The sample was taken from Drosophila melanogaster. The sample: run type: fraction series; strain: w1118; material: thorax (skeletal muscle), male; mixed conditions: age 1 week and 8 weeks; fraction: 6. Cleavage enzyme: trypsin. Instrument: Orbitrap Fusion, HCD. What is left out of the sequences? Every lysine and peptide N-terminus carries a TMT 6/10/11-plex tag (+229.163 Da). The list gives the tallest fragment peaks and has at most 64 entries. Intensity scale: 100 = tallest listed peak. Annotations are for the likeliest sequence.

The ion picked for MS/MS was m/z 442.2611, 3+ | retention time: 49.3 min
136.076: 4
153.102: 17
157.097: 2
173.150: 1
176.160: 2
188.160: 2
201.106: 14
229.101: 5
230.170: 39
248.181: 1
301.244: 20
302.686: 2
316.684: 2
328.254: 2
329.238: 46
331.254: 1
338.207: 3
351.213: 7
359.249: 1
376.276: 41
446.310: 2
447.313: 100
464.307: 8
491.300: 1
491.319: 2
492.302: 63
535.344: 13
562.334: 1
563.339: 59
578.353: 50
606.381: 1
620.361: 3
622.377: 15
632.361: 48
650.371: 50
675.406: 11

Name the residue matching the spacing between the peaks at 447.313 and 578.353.
It works out to 131.040, which fits methionine (M) (residue mass 131.040).

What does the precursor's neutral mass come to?
It is 1323.761 Da, since (m/z − 1.00728) × 3 gives that value.

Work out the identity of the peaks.
imm. Y	136.076
internal-PM-CO	201.106
internal-PM	229.101
cleaved tag	230.170
a_1	301.244
b_1	329.238
y_4 2+	338.207
y_1-NH3	359.249
y_1	376.276
y_2	447.313
a_2	464.307
b_2	492.302
a_3	535.344
b_3	563.339
y_3	578.353
a_4	622.377
b_4-H2O	632.361
b_4	650.371
y_4	675.406

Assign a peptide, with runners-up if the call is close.
VYASPMAK
Match confidence: 99%
Other possibilities: -